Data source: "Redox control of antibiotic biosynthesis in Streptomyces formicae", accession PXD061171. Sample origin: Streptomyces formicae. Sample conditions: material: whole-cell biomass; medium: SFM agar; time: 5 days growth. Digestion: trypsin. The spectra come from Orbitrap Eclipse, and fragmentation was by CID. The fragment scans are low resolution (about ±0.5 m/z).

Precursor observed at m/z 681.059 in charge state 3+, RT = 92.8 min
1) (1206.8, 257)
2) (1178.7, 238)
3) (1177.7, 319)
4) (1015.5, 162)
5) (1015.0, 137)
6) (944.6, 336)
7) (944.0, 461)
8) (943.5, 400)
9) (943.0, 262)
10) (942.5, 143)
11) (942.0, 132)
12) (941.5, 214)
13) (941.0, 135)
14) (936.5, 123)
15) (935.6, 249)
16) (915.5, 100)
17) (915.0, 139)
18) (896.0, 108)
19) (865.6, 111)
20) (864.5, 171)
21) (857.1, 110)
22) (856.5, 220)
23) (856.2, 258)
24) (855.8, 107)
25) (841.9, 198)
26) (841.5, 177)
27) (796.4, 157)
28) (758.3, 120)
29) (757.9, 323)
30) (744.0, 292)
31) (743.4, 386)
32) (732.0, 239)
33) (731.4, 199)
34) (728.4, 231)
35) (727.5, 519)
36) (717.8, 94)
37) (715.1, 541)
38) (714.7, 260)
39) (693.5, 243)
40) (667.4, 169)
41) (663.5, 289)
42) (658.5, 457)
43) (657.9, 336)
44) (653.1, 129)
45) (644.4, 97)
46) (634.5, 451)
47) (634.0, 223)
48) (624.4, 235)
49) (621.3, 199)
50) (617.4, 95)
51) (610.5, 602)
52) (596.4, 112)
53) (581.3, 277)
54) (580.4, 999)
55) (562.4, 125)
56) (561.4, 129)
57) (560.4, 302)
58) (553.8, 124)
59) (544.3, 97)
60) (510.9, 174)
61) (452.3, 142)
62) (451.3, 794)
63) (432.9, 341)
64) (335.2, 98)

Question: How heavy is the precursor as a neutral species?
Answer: The value is 2040.155 Da, the product of (m/z − 1.00728) and 3.

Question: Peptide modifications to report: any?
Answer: Reportable modification: yes; a TMTpro tag on the N-terminus and a TMTpro tag on K11.

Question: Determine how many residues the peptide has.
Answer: 11 amino acid residues.

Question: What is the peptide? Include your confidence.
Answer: [+304.2071]-LFQLELEHFEK[+304.2071] [confident, 99%]

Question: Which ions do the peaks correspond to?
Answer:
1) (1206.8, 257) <none>
2) (1178.7, 238) <b7 M+1>
3) (1177.7, 319) <b7>
4) (1015.5, 162) <none>
5) (1015.0, 137) <none>
6) (944.6, 336) <none>
7) (944.0, 461) <none>
8) (943.5, 400) <none>
9) (943.0, 262) <none>
10) (942.5, 143) <none>
11) (942.0, 132) <none>
12) (941.5, 214) <none>
13) (941.0, 135) <none>
14) (936.5, 123) <b5 M+1>
15) (935.6, 249) <b5>
16) (915.5, 100) <none>
17) (915.0, 139) <none>
18) (896.0, 108) <none>
19) (865.6, 111) <y4 M+1>
20) (864.5, 171) <y4>
21) (857.1, 110) <none>
22) (856.5, 220) <none>
23) (856.2, 258) <none>
24) (855.8, 107) <none>
25) (841.9, 198) <none>
26) (841.5, 177) <none>
27) (796.4, 157) <b10^2>
28) (758.3, 120) <none>
29) (757.9, 323) <none>
30) (744.0, 292) <none>
31) (743.4, 386) <none>
32) (732.0, 239) <none>
33) (731.4, 199) <b9^2>
34) (728.4, 231) <y3 M+1>
35) (727.5, 519) <y3>
36) (717.8, 94) <none>
37) (715.1, 541) <none>
38) (714.7, 260) <none>
39) (693.5, 243) <b3>
40) (667.4, 169) <none>
41) (663.5, 289) <none>
42) (658.5, 457) <none>
43) (657.9, 336) <b8^2>
44) (653.1, 129) <none>
45) (644.4, 97) <none>
46) (634.5, 451) <none>
47) (634.0, 223) <none>
48) (624.4, 235) <none>
49) (621.3, 199) <none>
50) (617.4, 95) <none>
51) (610.5, 602) <none>
52) (596.4, 112) <none>
53) (581.3, 277) <y2 M+1>
54) (580.4, 999) <y2>
55) (562.4, 125) <none>
56) (561.4, 129) <none>
57) (560.4, 302) <none>
58) (553.8, 124) <y6^2>
59) (544.3, 97) <none>
60) (510.9, 174) <none>
61) (452.3, 142) <y1 M+1>
62) (451.3, 794) <y1>
63) (432.9, 341) <y4^2>
64) (335.2, 98) <none>

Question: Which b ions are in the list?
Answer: b3, b5, b7, b8, b9 and b10.

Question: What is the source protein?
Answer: Proteasome subunit beta (prcB, A0ABY3WNF0), residues 111 to 121.

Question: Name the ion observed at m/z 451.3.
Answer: m/z 451.3 is due to y1, that is, the last residue (K), charge 1+.